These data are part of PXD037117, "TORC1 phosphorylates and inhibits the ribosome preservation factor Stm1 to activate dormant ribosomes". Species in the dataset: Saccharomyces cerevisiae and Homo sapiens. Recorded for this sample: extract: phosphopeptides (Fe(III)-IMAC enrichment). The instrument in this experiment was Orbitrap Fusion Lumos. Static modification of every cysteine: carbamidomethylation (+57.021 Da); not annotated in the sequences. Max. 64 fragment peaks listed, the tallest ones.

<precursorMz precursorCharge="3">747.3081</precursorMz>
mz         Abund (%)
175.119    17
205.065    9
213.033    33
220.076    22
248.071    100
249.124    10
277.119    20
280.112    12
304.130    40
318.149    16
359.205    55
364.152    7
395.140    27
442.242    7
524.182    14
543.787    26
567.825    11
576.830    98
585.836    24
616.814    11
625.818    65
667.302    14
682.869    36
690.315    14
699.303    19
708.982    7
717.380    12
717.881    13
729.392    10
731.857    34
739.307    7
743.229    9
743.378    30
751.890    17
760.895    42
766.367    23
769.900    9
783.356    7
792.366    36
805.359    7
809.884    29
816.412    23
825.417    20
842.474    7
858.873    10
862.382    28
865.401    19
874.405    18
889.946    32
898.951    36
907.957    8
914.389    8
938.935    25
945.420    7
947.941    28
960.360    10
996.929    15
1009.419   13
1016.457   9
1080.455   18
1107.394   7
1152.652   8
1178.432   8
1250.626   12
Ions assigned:
175.119,y1 +R
359.205,y3 +PS
783.356,y6 +SRT[Phospho]
1250.626,y10
625.818,y10^2
731.857,y12^2 +PD
858.873,y14^2 +SS[Phospho]
996.929,y16^2 +FE
248.071,b2 +SC
395.140,b3 +F
524.182,b4 +E
442.242,y4-H3PO4
1152.652,y10-H3PO4
576.830,y10-H3PO4^2
616.814,y10-H2O^2
682.869,y12-H3PO4^2
766.367,y13-H3PO4^2
809.884,y14-H3PO4^2
874.405,y15-H3PO4^2
914.389,y15-H2O^2
947.941,y16-H3PO4^2
220.076,a2
249.124,int(FE-CO)
277.119,int(FE)
364.152,int(FES)
Call: SCFESS[Phospho]PDPELKSRT[Phospho]PSR
Reliability: strong
Close rivals: SCFESS[Phospho]PDPELKS[Phospho]RTPSR (very weak)
Mods: phosphorylation on S6 and phosphorylation on T15; Chemical formula: C86H140N26O38P2S; Precursor mass error: +0.3 ppm; Measured neutral mass: 2238.902 Da; Residues whose order the peaks leave open: S1-C2, S5-S6, P7-D8, P9-K12, S13-T15, P16-S17